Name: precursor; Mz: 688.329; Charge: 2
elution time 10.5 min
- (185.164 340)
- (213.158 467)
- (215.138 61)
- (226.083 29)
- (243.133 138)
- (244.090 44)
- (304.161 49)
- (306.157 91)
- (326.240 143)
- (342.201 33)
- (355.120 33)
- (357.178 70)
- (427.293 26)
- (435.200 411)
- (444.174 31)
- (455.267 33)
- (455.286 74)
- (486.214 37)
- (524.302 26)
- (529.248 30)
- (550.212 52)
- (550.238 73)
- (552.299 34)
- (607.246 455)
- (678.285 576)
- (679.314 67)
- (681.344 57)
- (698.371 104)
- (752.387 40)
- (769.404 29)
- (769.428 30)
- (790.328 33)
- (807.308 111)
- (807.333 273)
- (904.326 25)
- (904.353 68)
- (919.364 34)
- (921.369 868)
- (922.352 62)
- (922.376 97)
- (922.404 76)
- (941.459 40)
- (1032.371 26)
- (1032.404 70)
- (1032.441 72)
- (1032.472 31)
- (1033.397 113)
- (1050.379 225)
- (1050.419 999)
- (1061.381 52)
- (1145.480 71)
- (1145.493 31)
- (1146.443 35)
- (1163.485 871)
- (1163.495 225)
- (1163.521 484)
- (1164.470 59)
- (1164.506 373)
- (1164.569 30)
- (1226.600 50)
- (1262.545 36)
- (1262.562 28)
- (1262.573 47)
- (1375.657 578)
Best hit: LVIENEAGDERM, probability 0.99
Mods: none
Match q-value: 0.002
Protein match: Inter-alpha-trypsin inhibitor heavy chain H2 (ITIH2, P19823)
Residues: 628-639
Observed mass: 1374.643 Da
Ions assigned: 185.16 = a(2) | 213.16 = b(2) | 215.14 = internal IE-CO | 226.08 = internal EN-H2O | 243.13 = internal IE | 244.09 = internal EN | 306.16 = y(2) | 326.24 = b(3) | 342.20 = internal VIE | 357.18 = internal IEN | 427.29 = a(4) | 435.20 = y(3) | 444.17 = internal ENEA | 455.29 = b(4) | 486.21 = internal IENE | 550.24 = y(4) | 552.30 = b(5)-NH3 | 607.25 = y(5) | 678.29 = y(6) | 679.31 = p-H2O++ | 681.34 = b(6)-NH3 | 698.37 = b(6) | 752.39 = b(7)-NH3 | 769.40 = b(7) | 807.33 = y(7) | 904.35 = y(8)-NH3 | 921.37 = y(8) | 922.38 = y(8) M+1 | 941.46 = b(9) | 1032.40 = y(9)-H2O | 1033.40 = y(9)-NH3 | 1050.42 = y(9) | 1145.49 = y(10)-H2O | 1163.50 = y(10) | 1226.60 = b(11) | 1262.57 = y(11)

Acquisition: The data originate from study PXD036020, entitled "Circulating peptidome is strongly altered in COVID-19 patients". The sample comes from Homo sapiens. Experimental condition: material: citrate plasma; extract: peptides (anion exchange enrichment, C18 SPE); clinical group: SARS-CoV-2 negative control. Enzyme field: none; sample not digested. These spectra were measured on Q Exactive Plus.